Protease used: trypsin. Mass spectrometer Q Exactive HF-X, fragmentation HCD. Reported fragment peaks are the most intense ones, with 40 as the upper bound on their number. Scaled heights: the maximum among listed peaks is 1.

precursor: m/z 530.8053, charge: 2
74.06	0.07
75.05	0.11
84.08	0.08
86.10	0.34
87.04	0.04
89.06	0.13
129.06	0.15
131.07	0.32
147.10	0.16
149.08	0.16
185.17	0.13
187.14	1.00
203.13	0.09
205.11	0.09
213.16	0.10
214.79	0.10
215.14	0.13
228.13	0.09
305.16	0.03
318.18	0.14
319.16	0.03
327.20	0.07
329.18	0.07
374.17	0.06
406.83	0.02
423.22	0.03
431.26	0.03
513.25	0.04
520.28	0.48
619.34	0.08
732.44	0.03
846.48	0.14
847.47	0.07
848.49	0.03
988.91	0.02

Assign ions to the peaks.
* 423.22 = y3 +FEK
* 520.28 = y4 +P
* 619.34 = y5 +V
* 732.44 = y6 +L
* 846.48 = y7 +N
* 215.14 = b2 +TI
* 329.18 = b3 +N
* 74.06 = a1
* 187.14 = a2
* 185.17 = int(LV-CO)
* 213.16 = int(LV)
* 228.13 = int(IN)
* 327.20 = int(NLV)
* 374.17 = int(PFE)
* 84.08 = immonium K-NH3
* 86.10 = immonium L/I

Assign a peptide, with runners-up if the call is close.
TINLVPFEK
Estimated confidence: 0.99
Other contenders: none in contention

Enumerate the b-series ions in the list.
b2 and b3.